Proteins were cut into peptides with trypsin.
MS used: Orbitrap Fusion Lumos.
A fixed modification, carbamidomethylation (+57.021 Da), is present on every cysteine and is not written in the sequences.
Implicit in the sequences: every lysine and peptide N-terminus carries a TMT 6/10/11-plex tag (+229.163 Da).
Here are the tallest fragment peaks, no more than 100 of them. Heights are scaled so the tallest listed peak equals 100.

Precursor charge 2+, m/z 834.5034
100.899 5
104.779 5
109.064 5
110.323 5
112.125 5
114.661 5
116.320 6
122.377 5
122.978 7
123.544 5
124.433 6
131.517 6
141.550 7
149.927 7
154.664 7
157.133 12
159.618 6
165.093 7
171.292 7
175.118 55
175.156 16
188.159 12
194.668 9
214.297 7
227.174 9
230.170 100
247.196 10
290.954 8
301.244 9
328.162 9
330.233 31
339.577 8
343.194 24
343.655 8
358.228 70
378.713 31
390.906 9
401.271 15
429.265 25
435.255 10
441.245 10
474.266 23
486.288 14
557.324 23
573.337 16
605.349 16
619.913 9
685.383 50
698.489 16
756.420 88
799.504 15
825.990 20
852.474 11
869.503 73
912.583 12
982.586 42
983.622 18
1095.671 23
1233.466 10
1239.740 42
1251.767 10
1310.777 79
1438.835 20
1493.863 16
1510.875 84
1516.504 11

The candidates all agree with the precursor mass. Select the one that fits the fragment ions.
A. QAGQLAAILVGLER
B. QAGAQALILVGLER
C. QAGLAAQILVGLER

B fits best.

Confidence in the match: confident, 99%
Annotation:
175.118 y(1)
474.266 y(4)
573.337 y(5)
799.504 y(7)
912.583 y(8)
983.622 y(9)
1239.740 y(12)
1310.777 y(13)
358.228 b(1)
429.265 b(2)
486.288 b(3)
557.324 b(4)
685.383 b(5)
756.420 b(6)
869.503 b(7)
982.586 b(8)
1095.671 b(9)
1251.767 b(11)
852.474 b(7)-NH3
330.233 a(1)
401.271 a(2)
825.990 precursor-NH3 2+
227.174 int(LI)
328.162 int(AGAQ)
230.170 cleaved tag